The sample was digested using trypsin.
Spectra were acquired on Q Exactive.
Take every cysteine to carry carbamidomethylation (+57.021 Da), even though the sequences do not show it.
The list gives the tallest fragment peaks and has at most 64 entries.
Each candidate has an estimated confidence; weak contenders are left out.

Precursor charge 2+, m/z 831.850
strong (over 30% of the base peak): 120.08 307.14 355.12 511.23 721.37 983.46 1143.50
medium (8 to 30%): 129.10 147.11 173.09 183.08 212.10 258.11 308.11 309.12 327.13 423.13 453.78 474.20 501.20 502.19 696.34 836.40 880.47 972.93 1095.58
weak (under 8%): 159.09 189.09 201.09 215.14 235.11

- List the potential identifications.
  EAGDFCFDPLGFCK - firm, 99%

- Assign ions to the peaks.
  721.37 -> y6; 120.08 -> imm. F; 307.14 -> y2; 355.12 -> b4-H2O; 511.23 -> y4; 983.46 -> y8; 1143.50 -> y9; 836.40 -> y7; 423.13 -> internal DFC; 308.11 -> internal FC; 173.09 -> a2; 258.11 -> b3; 183.08 -> b2-H2O; 502.19 -> b5-H2O; 129.10 -> y1-H2O; 147.11 -> y1; 201.09 -> b2

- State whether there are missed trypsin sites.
  No, none.

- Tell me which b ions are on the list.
  b2 and b3.

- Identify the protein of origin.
  Fucoxanthin chlorophyll a/c light-harvesting protein (Lhcr11, B8BU33, Thalassiosira pseudonana), residues 186 to 199.

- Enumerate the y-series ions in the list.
  y1, y2, y4, y6, y7, y8 and y9.